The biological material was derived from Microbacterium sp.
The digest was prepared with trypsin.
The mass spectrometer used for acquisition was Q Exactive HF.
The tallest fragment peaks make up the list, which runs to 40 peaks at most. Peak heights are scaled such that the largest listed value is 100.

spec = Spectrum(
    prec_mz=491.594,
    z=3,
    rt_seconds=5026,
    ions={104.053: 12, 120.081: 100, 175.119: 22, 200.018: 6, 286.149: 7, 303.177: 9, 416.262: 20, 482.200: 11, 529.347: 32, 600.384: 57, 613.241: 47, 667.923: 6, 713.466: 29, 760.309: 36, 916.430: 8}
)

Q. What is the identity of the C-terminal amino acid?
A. Arginine, written R.

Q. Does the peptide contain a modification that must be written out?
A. No.

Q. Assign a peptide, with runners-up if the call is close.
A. HGTDAMFLALLQR 99%

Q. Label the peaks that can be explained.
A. 104.053 imm(M) | 120.081 imm(F) | 175.119 y1 | 286.149 y2-NH3 | 303.177 y2 | 416.262 y3 | 482.200 b5 | 529.347 y4 | 600.384 y5 | 613.241 b6 | 713.466 y6 | 760.309 b7

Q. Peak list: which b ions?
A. b5, b6 and b7.